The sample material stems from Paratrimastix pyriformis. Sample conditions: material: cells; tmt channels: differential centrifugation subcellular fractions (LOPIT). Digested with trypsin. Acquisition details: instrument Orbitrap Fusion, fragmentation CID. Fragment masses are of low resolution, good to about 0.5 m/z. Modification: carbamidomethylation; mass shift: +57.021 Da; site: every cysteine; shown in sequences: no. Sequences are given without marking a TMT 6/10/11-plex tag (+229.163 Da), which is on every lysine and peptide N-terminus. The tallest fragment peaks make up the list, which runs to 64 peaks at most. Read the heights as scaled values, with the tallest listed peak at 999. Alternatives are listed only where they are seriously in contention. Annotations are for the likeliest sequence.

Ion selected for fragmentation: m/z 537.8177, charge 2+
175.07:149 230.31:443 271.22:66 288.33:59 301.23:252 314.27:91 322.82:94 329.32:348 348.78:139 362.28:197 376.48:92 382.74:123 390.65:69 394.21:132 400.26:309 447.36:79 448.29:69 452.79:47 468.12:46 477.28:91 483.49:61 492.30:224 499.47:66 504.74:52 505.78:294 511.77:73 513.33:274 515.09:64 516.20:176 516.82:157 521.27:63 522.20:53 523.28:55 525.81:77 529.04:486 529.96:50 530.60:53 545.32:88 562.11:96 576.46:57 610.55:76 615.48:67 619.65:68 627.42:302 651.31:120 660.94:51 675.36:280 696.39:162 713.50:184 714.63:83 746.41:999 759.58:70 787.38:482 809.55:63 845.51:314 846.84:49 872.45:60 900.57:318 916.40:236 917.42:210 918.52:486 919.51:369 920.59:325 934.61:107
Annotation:
| m/z | ion |
|---|---|
| 175.07 | y1 |
| 288.33 | y2 |
| 675.36 | y5 |
| 746.41 | y6 |
| 329.32 | b1 |
| 400.26 | b2 |
| 513.33 | b3 |
| 627.42 | b4 |
| 787.38 | b5 |
| 900.57 | b6 |
| 271.22 | y2-NH3 |
| 545.32 | y4-NH3 |
| 301.23 | a1 |
| 529.04 | parent-H2O(2+) |
Putative IDs:
#1 VALNCIR | confident
Chemical formula: C43[13C]4H84N13[15N]O12S; Calculated monoisotopic mass: 1073.6218 Da; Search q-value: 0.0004; Species: Paratrimastix pyriformis